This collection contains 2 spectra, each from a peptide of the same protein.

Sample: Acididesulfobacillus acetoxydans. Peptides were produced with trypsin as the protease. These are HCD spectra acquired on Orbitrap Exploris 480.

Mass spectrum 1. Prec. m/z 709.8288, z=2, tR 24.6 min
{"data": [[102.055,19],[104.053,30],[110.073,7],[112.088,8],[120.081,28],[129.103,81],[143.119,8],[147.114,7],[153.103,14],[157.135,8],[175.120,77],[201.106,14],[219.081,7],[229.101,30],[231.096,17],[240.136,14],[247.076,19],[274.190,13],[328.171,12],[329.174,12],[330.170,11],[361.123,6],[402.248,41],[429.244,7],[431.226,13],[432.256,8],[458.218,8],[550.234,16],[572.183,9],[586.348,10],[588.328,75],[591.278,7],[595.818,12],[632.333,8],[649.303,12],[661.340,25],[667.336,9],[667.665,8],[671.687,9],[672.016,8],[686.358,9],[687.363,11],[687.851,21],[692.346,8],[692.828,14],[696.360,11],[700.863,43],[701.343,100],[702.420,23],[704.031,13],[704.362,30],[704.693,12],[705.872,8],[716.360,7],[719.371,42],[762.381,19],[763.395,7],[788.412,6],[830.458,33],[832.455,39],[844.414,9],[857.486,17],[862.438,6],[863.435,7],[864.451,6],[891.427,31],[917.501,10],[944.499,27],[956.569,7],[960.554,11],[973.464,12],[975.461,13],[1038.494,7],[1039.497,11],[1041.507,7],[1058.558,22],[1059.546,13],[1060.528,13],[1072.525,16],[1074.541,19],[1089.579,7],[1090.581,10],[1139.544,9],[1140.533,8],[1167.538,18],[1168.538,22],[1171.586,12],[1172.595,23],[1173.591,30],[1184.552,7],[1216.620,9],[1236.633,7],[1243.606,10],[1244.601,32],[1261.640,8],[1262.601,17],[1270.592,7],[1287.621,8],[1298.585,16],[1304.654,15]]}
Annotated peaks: {"175.120": "y(1)", "274.190": "y(2)", "402.248": "y(3)", "588.328": "y(4)", "830.458": "y(6)", "944.499": "y(7)", "1058.558": "y(8)", "1172.595": "y(9)", "1287.621": "y(10)", "247.076": "b(2)", "361.123": "b(3)", "1041.507": "y(8)-NH3", "1270.592": "y(10)-NH3", "572.183": "b(5)-NH3", "219.081": "a(2)", "102.055": "imm(E)", "104.053": "imm(M)", "112.088": "imm(R-NH3)", "1173.591": "y(9) M+1"}
Rank 1: MDNNNELWQVR
P(correct): 99%
Probable co-eluting peptide: RYDDVLEFEKLSAEERK [z=3] - y(1) 147.114, y(6) 719.371, b(6) 762.381, y(7) 832.455, b(7) 891.427, y(8) 960.554, b(8) 1038.494, b(9) 1167.538

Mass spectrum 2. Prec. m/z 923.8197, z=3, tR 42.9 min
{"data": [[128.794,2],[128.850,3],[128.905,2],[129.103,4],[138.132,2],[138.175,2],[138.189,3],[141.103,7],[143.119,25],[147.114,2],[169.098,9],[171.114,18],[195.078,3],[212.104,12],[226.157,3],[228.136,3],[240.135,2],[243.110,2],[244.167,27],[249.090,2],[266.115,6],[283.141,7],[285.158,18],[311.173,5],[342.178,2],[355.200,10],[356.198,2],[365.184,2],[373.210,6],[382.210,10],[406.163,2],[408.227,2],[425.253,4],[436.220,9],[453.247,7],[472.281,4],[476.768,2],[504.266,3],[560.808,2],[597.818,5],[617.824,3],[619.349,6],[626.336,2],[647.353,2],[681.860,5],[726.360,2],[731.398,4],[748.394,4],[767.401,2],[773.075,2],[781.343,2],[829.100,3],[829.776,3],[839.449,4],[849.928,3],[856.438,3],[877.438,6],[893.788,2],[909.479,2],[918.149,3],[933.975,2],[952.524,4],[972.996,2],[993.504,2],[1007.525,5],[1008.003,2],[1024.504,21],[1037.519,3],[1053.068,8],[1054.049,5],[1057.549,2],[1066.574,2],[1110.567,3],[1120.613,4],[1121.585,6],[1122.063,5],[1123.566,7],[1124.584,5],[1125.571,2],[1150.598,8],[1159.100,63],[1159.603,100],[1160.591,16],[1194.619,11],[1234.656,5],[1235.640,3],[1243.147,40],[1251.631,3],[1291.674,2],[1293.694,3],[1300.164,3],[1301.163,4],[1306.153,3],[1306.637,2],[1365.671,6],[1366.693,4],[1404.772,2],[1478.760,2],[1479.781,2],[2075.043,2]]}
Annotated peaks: {"147.114": "y(1)", "244.167": "y(2)", "373.210": "y(3)", "472.281": "y(4)", "619.349": "y(5)", "748.394": "y(6)", "877.438": "y(7)", "1024.504": "y(8)", "1123.566": "y(9)", "1251.631": "y(10)", "1365.671": "y(11)", "1478.760": "y(12)", "1053.068": "y(18)++", "1110.567": "y(19)++", "1159.100": "y(20)++", "1194.619": "y(21)++", "1243.147": "y(22)++", "829.100": "y(22)+++", "1300.164": "y(23)++", "171.114": "b(2)", "285.158": "b(3)", "382.210": "b(4)", "453.247": "b(5)", "1291.674": "b(13)", "1404.772": "b(14)", "129.103": "y(1)-H2O", "226.157": "y(2)-H2O", "355.200": "y(3)-H2O", "1150.598": "y(20)-NH3++", "365.184": "b(4)-NH3", "436.220": "b(5)-NH3", "1160.591": "b(12)-H2O", "143.119": "a(2)", "425.253": "a(5)", "918.149": "precursor-NH3+++", "141.103": "PA-CO internal", "169.098": "PA internal", "212.104": "NP internal", "228.136": "LN internal", "243.110": "NQ internal", "283.141": "NPA internal", "342.178": "NQV internal", "406.163": "FEE internal", "1159.603": "y(20)++ M+1"}
Rank 1: GLNPAPDATRGQIINQVFEEFVEPK
P(correct): 99%

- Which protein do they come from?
  Lysine--tRNA ligase (lysS, A0A8S0W1U6).

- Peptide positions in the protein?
  MDNNNELWQVR (1-11), GLNPAPDATRGQIINQVFEEFVEPK (340-364).

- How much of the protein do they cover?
  Coverage: 36 of 492 residues, 7%.